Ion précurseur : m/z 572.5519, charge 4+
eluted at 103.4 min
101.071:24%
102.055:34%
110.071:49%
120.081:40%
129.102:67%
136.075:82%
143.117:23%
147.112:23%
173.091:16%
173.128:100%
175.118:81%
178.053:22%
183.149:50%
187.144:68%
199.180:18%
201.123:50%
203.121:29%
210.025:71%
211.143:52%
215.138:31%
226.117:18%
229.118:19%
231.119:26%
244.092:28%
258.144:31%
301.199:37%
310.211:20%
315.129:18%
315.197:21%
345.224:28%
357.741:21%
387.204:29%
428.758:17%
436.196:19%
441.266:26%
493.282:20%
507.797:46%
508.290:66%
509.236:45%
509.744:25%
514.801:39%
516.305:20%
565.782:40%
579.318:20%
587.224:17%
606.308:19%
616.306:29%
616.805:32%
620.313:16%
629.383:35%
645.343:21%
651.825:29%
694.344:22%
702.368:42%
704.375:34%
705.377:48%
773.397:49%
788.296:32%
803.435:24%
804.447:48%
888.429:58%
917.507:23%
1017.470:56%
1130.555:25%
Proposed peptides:
- KHHLIINEATLEDAGHYAVR (confidence 99%)
Mods: none; Formula: C101H159N31O30; Mass error: -3.7 ppm; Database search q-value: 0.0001; Observed mass: 2286.178 Da
Fragment annotation:
175.118	y1 +R
345.224	y3 +AV
508.290	y4 +Y
645.343	y5 +H
702.368	y6 +G
773.397	y7 +A
387.204	y7++
888.429	y8 +D
1017.470	y9 +E
509.236	y9++
1130.555	y10 +L
565.782	y10++
616.306	y11++ +T
651.825	y12++ +A
516.305	b4
629.383	b5 +I
315.197	b5++
428.758	b7++ +IN
493.282	b8++ +E
579.318	b10++ +AT
244.092	internal-DAG
315.129	internal-NEA
102.055	imm. E
110.071	imm. H
136.075	imm. Y
616.805	y11++ isotope

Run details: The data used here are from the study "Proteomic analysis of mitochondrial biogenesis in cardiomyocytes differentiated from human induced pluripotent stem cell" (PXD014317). The study covers Homo sapiens and Mus musculus. Sample conditions: material: heart; time: neonatal (postnatal day 1); extract: mitochondria-enriched protein extract. Peptides were generated by digestion with trypsin. Tandem mass spectra were obtained on Q Exactive.